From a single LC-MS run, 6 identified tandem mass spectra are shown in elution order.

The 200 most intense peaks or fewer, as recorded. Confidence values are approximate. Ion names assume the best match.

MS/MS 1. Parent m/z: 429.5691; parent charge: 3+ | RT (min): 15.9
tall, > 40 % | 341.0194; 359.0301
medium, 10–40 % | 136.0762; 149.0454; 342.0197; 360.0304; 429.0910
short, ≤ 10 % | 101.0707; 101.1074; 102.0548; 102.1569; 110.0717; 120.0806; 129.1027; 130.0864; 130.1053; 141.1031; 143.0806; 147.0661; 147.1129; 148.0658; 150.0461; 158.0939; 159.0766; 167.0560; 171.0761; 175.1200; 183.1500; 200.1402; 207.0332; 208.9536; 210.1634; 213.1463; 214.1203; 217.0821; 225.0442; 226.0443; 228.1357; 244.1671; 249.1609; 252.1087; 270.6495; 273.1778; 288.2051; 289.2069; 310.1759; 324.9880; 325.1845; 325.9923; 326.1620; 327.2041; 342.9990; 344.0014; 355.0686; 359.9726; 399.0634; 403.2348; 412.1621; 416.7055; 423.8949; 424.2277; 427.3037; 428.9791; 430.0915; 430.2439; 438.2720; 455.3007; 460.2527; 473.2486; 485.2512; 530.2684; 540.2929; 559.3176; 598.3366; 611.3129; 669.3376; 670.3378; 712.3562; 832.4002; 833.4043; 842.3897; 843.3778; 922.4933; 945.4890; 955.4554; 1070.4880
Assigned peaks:
y1+ +R	175.1200
y2+ +L	288.2051
y3+ +D	403.2348
y4+ +H	540.2929
y4++	270.6495
y5+ +E	669.3376
y6+ +Y	832.4002
y6++	416.7055
y7+ +I	945.4890
y7++	473.2486
y8++ +N	530.2684
b4+	455.3007
y1-NH3+	158.0939
y5-H2O++	326.1620
b2-H2O+	210.1634
b4-NH3+	438.2720
a1+	101.1074
a4+	427.3037
parent-NH3+++	423.8949
Imm-E	102.0548
Imm-H	110.0717
Imm-Y	136.0762
y2+ M+1	289.2069
parent-NH3+++ M+1	424.2277
y5+ M+1	670.3378
y6+ M+1	833.4043
Assignment: KVNIYEHDLR
Posterior probability: 0.90
Could also be: n/a

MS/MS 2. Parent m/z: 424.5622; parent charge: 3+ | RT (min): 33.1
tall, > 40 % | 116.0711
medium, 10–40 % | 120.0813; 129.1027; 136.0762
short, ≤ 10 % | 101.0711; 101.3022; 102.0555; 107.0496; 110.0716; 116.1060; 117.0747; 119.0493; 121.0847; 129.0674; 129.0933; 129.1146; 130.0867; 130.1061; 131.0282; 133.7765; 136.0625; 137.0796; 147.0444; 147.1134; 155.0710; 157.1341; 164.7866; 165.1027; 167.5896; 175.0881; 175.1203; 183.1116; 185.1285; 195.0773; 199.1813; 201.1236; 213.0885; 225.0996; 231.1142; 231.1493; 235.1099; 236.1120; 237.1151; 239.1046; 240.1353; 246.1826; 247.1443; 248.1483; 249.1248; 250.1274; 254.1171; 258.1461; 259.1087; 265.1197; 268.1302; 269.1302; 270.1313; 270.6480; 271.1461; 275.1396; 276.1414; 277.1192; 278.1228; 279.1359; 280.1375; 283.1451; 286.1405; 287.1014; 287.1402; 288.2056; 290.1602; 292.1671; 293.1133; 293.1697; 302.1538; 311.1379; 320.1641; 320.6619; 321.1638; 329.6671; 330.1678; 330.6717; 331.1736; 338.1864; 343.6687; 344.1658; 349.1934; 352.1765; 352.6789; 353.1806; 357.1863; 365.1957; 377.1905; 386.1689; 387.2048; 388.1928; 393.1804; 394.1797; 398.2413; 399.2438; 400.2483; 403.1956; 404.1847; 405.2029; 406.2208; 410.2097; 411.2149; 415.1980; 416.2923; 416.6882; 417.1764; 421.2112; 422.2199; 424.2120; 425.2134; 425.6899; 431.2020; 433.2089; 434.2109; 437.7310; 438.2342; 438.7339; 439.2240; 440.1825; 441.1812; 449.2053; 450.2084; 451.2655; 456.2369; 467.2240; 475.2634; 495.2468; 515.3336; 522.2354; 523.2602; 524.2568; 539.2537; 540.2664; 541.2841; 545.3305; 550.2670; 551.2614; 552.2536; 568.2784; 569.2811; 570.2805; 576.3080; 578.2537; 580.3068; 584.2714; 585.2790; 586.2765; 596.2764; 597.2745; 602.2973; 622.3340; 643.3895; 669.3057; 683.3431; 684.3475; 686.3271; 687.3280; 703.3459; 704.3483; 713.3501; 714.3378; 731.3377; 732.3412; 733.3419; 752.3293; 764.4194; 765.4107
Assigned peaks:
y1+ +K	147.1134
y2+ +V	246.1826
y4+ +GI	416.2923
y5+ +E	545.3305
b2+ +HS	225.0996
b3+ +L	338.1864
b4+ +L	451.2655
b5+ +E	580.3068
y1-H2O+	129.1027
y1-NH3+	130.0867
Imm-E	102.0555
Imm-H	110.0716
y1-H2O+ M+1	130.1061
Assignment: HSLLEM(ox)EGIVK
Posterior probability: 0.90
Could also be: n/a

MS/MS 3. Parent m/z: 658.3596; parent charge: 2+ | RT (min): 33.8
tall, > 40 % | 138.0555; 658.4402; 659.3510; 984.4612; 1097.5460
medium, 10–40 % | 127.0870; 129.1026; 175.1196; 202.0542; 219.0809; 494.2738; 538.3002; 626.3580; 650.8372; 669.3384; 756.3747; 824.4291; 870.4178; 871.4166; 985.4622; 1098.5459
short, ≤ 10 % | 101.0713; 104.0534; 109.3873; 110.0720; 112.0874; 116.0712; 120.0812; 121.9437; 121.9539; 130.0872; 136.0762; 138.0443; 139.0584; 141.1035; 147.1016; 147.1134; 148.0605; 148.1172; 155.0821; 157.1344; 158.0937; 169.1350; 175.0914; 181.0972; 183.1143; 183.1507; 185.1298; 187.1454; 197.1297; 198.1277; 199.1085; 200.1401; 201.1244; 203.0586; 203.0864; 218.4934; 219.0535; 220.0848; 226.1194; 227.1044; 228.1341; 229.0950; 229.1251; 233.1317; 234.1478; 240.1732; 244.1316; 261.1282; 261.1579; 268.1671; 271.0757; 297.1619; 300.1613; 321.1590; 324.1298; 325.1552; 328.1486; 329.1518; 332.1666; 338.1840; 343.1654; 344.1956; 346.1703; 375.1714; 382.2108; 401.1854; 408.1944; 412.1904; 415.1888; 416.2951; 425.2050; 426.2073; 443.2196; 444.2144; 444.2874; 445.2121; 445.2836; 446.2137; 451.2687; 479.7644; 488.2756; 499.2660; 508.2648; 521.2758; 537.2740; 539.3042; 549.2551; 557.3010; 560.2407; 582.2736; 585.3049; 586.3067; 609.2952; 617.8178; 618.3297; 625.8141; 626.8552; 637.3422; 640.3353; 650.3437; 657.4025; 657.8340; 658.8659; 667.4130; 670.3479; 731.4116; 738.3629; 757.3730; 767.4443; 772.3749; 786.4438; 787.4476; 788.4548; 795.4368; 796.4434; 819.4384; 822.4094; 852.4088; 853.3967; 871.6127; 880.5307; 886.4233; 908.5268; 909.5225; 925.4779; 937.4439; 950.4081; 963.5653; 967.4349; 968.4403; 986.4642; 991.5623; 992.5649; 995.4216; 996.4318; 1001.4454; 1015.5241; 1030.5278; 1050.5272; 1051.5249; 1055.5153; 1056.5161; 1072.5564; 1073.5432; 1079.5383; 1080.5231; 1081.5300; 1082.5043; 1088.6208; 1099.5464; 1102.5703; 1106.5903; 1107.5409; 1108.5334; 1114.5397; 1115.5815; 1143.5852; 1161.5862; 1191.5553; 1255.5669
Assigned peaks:
y1+ +K	147.1134
y2+ +N	261.1579
y3+ +M(ox)	408.1944
y4+ +L	521.2758
y6+ +PL	731.4116
y8++ +GI	451.2687
b3+ +REE	415.1888
b5+ +GI	585.3049
b7+ +PL	795.4368
b8+ +L	908.5268
y1-H2O+	129.1026
y1-NH3+	130.0872
y2-NH3+	244.1316
y3-CH4SO+	344.1956
b9-CH4SO+	991.5623
a7+	767.4443
a8+	880.5307
parent-CH4SO++	626.3580
Imm-M	104.0534
Imm-R-NH3	112.0874
y1+ M+1	148.1172
b5+ M+1	586.3067
parent-CH4SO++ M+1	626.8552
b7+ M+1	796.4434
b8+ M+1	909.5225
b9-CH4SO+ M+1	992.5649
Assignment: REEGIPLLM(ox)NK
Posterior probability: 0.90
Could also be: n/a
Probably co-isolated: AM(ox)LNNSMSLYR/2 at m/z 658.31, with y1+ 175.1196, b2+ 219.0809, b3+ 332.1666, y2+ 338.1840, b4+ 446.2137, y4+ 538.3002, y6+ 756.3747, y7+ 870.4178, y8+ 984.4612, y9+ 1097.5460

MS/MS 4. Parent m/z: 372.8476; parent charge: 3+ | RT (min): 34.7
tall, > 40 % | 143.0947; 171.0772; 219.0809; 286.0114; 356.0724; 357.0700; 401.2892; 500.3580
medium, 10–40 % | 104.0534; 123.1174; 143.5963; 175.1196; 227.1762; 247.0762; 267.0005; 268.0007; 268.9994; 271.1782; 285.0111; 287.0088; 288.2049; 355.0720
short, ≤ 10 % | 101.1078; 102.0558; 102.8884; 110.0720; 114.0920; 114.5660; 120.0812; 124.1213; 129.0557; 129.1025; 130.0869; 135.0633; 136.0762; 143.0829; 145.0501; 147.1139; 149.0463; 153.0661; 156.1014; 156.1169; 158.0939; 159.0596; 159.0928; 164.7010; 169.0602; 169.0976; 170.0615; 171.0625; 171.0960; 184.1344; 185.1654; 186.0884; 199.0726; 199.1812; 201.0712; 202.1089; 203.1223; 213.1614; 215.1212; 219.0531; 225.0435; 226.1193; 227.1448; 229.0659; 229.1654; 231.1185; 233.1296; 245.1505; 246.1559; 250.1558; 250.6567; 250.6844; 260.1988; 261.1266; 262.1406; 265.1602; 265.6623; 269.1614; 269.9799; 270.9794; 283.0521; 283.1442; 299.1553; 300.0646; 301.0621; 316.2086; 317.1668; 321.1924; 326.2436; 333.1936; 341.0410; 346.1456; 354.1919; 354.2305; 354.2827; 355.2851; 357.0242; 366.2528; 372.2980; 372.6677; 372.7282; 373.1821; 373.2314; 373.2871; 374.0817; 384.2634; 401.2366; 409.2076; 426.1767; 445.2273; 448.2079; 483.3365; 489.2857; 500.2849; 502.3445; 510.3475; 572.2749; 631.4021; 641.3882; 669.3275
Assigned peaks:
y1+ +K	147.1139
y2+ +D	262.1406
y3+ +F	409.2076
y4+ +Y	572.2749
y5+ +P	669.3275
b3+ +KGM	317.1668
b4+ +M	448.2079
y1-H2O+	129.1025
y1-NH3+	130.0869
b2-NH3+	169.0976
b3-H2O+	299.1553
a1+	101.1078
Imm-M	104.0534
Imm-F	120.0812
Imm-Y	136.0762
Assignment: KGMMPYFDK
Posterior probability: 0.90
Could also be: n/a

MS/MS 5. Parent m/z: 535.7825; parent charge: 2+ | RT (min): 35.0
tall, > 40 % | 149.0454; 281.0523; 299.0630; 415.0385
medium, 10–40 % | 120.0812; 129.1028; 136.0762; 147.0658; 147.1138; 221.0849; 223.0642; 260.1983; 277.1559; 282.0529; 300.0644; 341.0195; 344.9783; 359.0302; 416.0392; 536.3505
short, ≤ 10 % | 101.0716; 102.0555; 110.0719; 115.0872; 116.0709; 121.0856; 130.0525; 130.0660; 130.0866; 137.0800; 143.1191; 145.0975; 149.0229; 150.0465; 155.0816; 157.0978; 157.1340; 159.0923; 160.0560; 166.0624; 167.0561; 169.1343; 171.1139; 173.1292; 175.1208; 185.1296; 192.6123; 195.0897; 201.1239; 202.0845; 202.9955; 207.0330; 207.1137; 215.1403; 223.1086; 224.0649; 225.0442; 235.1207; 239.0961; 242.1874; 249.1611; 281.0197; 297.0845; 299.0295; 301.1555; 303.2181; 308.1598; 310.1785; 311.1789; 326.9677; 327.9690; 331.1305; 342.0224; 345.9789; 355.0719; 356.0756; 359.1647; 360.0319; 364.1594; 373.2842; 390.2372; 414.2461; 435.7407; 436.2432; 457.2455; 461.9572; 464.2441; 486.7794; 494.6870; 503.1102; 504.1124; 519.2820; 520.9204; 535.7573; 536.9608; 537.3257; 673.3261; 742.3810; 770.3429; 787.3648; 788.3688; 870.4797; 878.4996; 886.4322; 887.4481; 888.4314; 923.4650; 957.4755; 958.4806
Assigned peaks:
y1+ +K	147.1138
y2+ +Y	310.1785
y3+ +F	457.2455
y5+ +SE	673.3261
y6+ +N	787.3648
y7+ +V	886.4322
y8+ +A	957.4755
b2+ +LA	185.1296
y1-H2O+	129.1028
y1-NH3+	130.0866
y6-NH3+	770.3429
a2+	157.1340
Imm-E	102.0555
Imm-F	120.0812
Imm-Y	136.0762
Imm-F M+1	121.0856
Imm-Y M+1	137.0800
y2+ M+1	311.1789
y6+ M+1	788.3688
y8+ M+1	958.4806
Assignment: LAVNSEFYK
Posterior probability: 0.90
Could also be: n/a

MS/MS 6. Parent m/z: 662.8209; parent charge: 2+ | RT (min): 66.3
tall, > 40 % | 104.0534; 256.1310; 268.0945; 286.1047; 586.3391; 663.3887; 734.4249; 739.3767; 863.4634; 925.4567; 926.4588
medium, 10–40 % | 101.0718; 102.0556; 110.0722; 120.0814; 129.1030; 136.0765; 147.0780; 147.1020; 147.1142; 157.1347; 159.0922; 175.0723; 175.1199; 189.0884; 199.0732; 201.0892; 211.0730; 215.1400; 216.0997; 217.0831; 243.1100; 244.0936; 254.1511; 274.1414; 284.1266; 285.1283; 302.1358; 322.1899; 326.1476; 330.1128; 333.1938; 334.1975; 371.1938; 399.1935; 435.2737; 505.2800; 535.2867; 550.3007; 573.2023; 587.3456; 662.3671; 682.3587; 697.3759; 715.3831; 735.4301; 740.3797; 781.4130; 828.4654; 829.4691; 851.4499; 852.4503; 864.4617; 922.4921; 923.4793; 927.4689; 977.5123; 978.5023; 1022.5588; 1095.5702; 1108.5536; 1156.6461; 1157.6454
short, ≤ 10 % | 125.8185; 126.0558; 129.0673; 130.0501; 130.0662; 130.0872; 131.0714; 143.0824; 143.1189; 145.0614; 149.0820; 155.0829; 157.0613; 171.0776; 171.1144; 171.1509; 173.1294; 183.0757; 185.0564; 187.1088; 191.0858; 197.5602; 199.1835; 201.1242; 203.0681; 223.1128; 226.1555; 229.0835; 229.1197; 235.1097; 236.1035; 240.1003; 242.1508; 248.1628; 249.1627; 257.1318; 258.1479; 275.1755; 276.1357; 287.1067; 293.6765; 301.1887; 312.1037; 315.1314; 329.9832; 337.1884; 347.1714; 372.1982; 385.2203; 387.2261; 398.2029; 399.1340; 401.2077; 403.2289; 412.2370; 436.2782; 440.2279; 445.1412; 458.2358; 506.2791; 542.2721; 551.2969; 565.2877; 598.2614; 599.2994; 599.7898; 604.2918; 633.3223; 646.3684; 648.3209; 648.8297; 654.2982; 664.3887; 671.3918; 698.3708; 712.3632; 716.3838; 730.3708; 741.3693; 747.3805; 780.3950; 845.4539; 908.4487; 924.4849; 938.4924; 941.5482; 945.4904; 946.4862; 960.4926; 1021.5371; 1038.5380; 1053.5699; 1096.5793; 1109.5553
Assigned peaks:
y1+ +R	175.1199
y2+ +F	322.1899
y3+ +I	435.2737
y4+ +D	550.3007
y6+ +AL	734.4249
y7+ +E	863.4634
y8+ +N	977.5123
y9+ +M	1108.5536
b2+ +ES	217.0831
y7-H2O+	845.4539
y8-NH3+	960.4926
b2-H2O+	199.0732
b3-H2O+	330.1128
b4-NH3+	445.1412
b5-H2O+	573.2023
a1+	102.0556
a2+	189.0884
parent-NH3++	654.2982
int NEA	315.1314
Imm-M	104.0534
Imm-F	120.0814
y3+ M+1	436.2782
y6+ M+1	735.4301
y7+ M+1	864.4617
y9+ M+1	1109.5553
Assignment: ESMNEALDIFR
Posterior probability: 0.90
Could also be: n/a

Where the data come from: Sample from Saccharomyces cerevisiae. The sample: material: mitochondria; genotype: fmp40 deletion; method: Orbitrap Exploris 480, DDA positive mode. Digestion of the proteins employed trypsin. The peptide ions were fragmented by HCD.